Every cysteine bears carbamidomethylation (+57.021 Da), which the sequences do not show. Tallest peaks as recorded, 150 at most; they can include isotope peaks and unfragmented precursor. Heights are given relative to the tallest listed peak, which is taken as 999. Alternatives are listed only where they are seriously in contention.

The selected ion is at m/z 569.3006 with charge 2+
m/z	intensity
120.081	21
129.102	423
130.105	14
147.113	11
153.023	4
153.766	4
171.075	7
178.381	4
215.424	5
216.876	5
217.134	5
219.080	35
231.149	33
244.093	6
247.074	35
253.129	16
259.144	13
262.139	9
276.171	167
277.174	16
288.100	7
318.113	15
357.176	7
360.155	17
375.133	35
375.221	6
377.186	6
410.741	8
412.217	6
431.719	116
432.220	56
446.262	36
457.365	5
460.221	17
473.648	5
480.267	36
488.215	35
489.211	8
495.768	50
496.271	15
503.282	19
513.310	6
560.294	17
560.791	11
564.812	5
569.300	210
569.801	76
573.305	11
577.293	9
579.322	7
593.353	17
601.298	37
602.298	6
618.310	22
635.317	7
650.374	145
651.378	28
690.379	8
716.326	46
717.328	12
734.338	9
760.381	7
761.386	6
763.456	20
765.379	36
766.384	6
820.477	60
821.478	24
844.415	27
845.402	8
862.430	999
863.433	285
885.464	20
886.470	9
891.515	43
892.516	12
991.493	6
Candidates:
1. FKPFDQIDK (near certain)
Elemental formula: C54H80N12O15 | Theoretical neutral mass: 1136.5866 Da | Matched intensity: 78% | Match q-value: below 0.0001 | Protein match: Elongation factor Tu (tuf, A0A0D8FWX0) | Species: Ferrimicrobium acidiphilum | Observed mass: 1136.587 Da | Order not shown by the fragments: none
Matched peaks: 120.081 is immonium F, 129.102 is y1-H2O, 130.105 is y1-H2O+i, 147.113 is y1, 244.093 is int(DQ), 259.144 is b2-NH3, 262.139 is y2, 276.171 is b2, 277.174 is b2+i, 357.176 is int(DQI), 360.155 is int(PFD), 375.221 is y3, 431.719 is y7(2+), 432.220 is y7(2+)+i, 488.215 is int(PFDQ), 495.768 is y8(2+), 496.271 is y8(2+)+i, 503.282 is y4, 560.294 is precursor-H2O(2+), 560.791 is precursor-H2O(2+)+i, 569.300 is precursor(2+), 569.801 is precursor(2+)+i, 601.298 is int(PFDQI), 602.298 is int(PFDQI)+i, 618.310 is y5, 635.317 is b5, 716.326 is int(PFDQID), 717.328 is int(PFDQID)+i, 765.379 is y6, 766.384 is y6+i, 844.415 is y7-H2O, 845.402 is y7-NH3, 862.430 is y7, 863.433 is y7+i, 991.493 is b8

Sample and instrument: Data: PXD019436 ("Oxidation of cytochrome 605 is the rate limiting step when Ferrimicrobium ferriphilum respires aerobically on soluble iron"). The material is from Ferrimicrobium acidiphilum DSM 19497. Conditions of this sample: strain: DSM 19497; material: cells. Protease: trypsin. The spectra come from Orbitrap Fusion, and fragmentation was by HCD.